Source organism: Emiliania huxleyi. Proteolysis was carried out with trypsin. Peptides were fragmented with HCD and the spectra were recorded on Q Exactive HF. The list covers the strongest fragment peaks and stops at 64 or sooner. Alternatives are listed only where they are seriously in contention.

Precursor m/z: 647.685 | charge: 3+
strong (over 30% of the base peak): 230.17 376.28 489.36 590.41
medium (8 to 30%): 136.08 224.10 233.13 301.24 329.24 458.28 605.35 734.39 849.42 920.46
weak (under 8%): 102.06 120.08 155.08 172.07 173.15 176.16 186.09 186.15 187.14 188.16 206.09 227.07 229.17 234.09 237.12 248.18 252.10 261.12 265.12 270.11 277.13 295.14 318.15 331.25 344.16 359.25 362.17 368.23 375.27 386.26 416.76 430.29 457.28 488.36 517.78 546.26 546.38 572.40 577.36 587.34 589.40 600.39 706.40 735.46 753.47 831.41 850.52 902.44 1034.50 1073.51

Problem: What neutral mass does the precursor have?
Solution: 1940.033 Da, found by subtracting 1.00728 from the m/z and multiplying the difference by 3.

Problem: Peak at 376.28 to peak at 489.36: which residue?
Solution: Delta = 113.08; match: leucine or isoleucine (L/I) (residue mass 113.08).

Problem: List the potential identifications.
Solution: (+229.16)-VEFEDANGPYTIK(+229.16)
Estimated confidence: 0.99

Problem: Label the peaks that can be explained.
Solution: [(376.28, "y_1+"), (489.36, "y_2+"), (590.41, "y_3+"), (753.47, "y_4+"), (850.52, "y_5+"), (329.24, "b_1+"), (458.28, "b_2+"), (605.35, "b_3+"), (734.39, "b_4+"), (849.42, "b_5+"), (920.46, "b_6+"), (1034.50, "b_7+"), (359.25, "y_1-NH3+"), (572.40, "y_3-H2O+"), (735.46, "y_4-H2O+"), (368.23, "y_4-H2O++"), (416.76, "y_5-H2O++"), (587.34, "b_3-H2O+"), (831.41, "b_5-H2O+"), (902.44, "b_6-H2O+"), (1073.51, "b_8-H2O+"), (301.24, "a_1+"), (430.29, "a_2+"), (577.36, "a_3+"), (706.40, "a_4+"), (155.08, "internal GP"), (172.07, "internal NG"), (186.09, "internal AN"), (233.13, "internal PY-CO"), (237.12, "internal YT-CO"), (261.12, "internal PY"), (265.12, "internal YT"), (318.15, "internal GPY"), (344.16, "internal PYT-H2O"), (362.17, "internal PYT"), (102.06, "Imm-E"), (120.08, "Imm-F"), (136.08, "Imm-Y"), (230.17, "cleaved tag")]

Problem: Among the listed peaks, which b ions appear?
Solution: b1, b2, b3, b4, b5, b6 and b7.